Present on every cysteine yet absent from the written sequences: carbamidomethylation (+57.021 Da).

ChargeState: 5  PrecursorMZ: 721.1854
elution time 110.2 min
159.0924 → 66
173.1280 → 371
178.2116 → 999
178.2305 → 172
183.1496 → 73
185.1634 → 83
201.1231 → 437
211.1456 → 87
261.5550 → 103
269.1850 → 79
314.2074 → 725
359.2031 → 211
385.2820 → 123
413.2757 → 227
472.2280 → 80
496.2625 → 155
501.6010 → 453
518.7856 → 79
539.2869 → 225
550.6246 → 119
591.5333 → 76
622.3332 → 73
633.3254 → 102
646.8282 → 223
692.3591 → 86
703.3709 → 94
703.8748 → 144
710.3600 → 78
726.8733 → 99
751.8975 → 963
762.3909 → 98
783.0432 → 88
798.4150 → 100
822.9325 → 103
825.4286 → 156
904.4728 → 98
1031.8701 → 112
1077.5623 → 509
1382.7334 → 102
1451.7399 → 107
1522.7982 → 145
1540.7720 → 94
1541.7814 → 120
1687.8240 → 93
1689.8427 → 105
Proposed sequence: SLLVPSDFLSVHLSWLSAFPLSQPFSLHHPSR
Assignment confidence: 90%
Not ruled out: none
Elemental formula: C170H253N43O44 | Monoisotopic mass: 3600.8882 Da | Backbone bonds with an ion: 12 of 31 | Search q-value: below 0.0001 | Order not shown by the fragments: S1-L2, P5-L16, S17-A18, S22-Q23, P24-L27, P30-R32
What each peak is: [(751.8975, "y13 2+"), (314.2074, "b3"), (1077.5623, "y9"), (501.6010, "y13 3+"), (201.1231, "b2"), (173.1280, "a2"), (413.2757, "b4"), (539.2869, "y9 2+"), (646.8282, "y11 2+"), (359.2031, "y3"), (825.4286, "y14 2+"), (496.2625, "y4"), (703.8748, "y12 2+ isotope"), (385.2820, "a4"), (550.6246, "y14 3+"), (633.3254, "y5"), (904.4728, "y16 2+"), (703.3709, "y12 2+"), (211.1456, "PL internal"), (183.1496, "PL-CO internal"), (159.0924, "imm W")]

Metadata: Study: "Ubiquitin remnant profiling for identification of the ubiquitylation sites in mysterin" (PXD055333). Taxon: Homo sapiens. Recorded for this sample: strain: HEK293T; material: cells; genotype: mysterin RING finger and RZ finger mutant (H4014N/H4509A) overexpression; extract: K-ε-GG ubiquitin remnant peptide enrichment. Enzymatic digestion was performed using trypsin. Recorded with HCD fragmentation (instrument: Orbitrap Fusion Lumos).